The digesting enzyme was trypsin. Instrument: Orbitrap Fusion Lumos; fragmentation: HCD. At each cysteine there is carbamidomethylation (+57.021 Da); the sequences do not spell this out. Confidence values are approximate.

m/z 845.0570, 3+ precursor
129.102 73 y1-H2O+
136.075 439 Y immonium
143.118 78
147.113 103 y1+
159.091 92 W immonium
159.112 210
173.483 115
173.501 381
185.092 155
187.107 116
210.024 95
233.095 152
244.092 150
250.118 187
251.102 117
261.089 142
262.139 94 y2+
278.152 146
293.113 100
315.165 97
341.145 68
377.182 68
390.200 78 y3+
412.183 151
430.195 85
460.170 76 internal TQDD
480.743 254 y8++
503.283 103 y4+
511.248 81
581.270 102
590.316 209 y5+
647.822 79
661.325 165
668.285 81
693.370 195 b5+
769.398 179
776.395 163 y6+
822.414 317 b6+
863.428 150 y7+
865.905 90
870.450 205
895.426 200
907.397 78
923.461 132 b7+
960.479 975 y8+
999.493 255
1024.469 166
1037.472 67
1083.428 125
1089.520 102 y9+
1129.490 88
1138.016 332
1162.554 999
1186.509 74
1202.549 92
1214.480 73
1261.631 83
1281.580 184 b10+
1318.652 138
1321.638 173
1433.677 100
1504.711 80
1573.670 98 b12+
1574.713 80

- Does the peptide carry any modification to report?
  No, there is none to report.

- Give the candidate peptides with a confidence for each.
  FREFLETQDDYEPSWSLQDK
Reliability: confident

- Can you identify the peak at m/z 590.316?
  What appears at m/z 590.316 is y5+, namely the last 5 residues (SLQDK), charge 1+.

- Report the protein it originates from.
  ADP-ribosylation factor GTPase-activating protein 1 (Arfgap1, Q9EPJ9), residues 83 to 102.

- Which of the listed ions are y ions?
  y1, y2, y3, y4, y5, y6, y7, y8 and y9.

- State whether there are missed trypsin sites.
  Cleavage did not occur after R2; the total is 1.